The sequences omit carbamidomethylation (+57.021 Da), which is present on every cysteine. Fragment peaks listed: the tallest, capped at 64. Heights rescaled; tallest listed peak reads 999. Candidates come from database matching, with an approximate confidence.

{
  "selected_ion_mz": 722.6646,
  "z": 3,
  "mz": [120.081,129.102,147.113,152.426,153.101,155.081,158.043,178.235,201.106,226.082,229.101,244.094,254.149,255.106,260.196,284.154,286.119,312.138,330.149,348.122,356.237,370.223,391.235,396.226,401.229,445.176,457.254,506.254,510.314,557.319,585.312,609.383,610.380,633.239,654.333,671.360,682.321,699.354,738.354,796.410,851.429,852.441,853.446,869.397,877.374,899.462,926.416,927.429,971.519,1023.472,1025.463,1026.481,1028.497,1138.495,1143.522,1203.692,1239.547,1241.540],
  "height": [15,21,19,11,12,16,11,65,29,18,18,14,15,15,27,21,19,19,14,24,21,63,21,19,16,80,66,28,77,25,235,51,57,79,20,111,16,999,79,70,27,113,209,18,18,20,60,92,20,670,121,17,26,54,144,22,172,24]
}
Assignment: RAAASQNPMTDPGMMTDMLK, high
Modifications: none; Monoisotopic mass: 2164.9738 Da; Precursor error: -0.8 ppm; Share of listed intensity explained: 73%; Backbone bonds with an ion: 14 of 19; Neutral mass: 2164.972 Da
Matched peaks:
129.102  y(1)-H2O
147.113  y(1)
155.081  internal-PG
201.106  internal-PM-CO
229.101  internal-PM
260.196  y(2)
284.154  b(6)-H2O^2
312.138  internal-PMT-H2O
330.149  internal-PMT
348.122  internal-MTD
370.223  b(4)
391.235  y(3)
445.176  internal-PMTD
457.254  b(5)
557.319  a(6)
585.312  b(6)
633.239  internal-PGMMTD
671.360  a(7)
682.321  b(7)-NH3
699.354  b(7)
738.354  y(6)
796.410  b(8)
869.397  y(7)
926.416  y(8)
1023.472  y(9)
1028.497  b(10)
1138.495  y(10)
1143.522  b(11)
1239.547  y(11)

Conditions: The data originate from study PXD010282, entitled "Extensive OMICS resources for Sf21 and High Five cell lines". The study's record names Spodoptera frugiperda and Trichoplusia ni. Recorded for this sample: strain: High Five; material: cells; extract: tryptic peptides, high pH reversed-phase prefractionated; method: MaxQuant Andromeda peak list, HCD FTMS. The protease here was trypsin. Fragment peaks have been charge-reduced to 1+ wherever their charge could be determined.